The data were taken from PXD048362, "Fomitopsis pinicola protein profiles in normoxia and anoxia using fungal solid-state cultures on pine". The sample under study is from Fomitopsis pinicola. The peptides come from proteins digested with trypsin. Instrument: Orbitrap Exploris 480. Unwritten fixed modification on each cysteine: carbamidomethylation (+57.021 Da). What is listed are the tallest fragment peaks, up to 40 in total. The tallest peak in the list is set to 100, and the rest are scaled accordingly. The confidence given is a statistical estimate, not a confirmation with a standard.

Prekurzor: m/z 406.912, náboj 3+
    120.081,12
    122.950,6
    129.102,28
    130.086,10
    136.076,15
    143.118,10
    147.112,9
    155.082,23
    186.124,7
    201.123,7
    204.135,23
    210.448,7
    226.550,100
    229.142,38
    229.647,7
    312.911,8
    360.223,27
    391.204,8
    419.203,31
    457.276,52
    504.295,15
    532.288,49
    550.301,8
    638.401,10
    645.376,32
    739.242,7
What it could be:
- EVAHILVPGVGK 90%
Molecular formula: C56H95N15O15
Intensity explained: 63%
Backbone bonds with an ion: 5 of 11
Observed mass: 1217.714 Da
Residues the ladder does not order: E1-I5, L6-V7, G9-V10
Explained peaks: 147.112 [y1 +K], 204.135 [y2 +G], 360.223 [y4 +GV], 457.276 [y5 +P], 229.142 [y5^2+], 550.301 [b5], 129.102 [y1-H2O], 130.086 [y1-NH3], 186.124 [y2-H2O], 419.203 [b4-H2O], 532.288 [b5-H2O], 645.376 [b6-H2O], 201.123 [a2], 155.082 [int PG]